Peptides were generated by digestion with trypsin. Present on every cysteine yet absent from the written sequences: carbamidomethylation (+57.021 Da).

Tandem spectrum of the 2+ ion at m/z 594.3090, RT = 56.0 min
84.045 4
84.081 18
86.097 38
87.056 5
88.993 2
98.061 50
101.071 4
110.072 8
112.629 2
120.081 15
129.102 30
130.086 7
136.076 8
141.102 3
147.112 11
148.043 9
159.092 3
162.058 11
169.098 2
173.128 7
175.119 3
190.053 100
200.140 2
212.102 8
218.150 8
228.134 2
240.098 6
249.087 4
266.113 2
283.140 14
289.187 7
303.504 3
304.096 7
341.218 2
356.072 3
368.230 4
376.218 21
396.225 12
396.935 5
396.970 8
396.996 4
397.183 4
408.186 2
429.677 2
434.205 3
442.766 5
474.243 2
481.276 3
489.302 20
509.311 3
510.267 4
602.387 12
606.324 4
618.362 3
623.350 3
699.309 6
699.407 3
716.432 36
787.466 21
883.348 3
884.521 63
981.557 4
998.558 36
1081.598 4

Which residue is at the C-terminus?
Lysine, K.

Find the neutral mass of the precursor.
1186.603 Da, which is the difference m/z − 1.00728 multiplied by 2.

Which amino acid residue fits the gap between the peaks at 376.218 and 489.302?
A difference of 113.084 is observed; it matches leucine or isoleucine (L/I), residue mass 113.084.

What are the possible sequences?
(+42.01)-M(+15.99)NPANLLSAAK - 0.99

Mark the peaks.
imm(K-NH3) 84.081
imm(L/I) 86.097
imm(N) 87.056
y1-H2O 129.102
y1-NH3 130.086
internal-PA-CO 141.102
y1 147.112
a1 162.058
internal-PA 169.098
b1 190.053
y2-H2O 200.140
internal-NP 212.102
y2 218.150
internal-NL 228.134
b2-CH4SO 240.098
internal-NPA 283.140
y3 289.187
b2 304.096
internal-NLL 341.218
y4 376.218
internal-PANL 396.225
internal-NPAN 397.183
b4-CH4SO 408.186
y9^2 442.766
y5 489.302
internal-PANLL 509.311
y6 602.387
b6 699.309
y7-NH3 699.407
y7 716.432
y8 787.466
y9 884.521
y10 998.558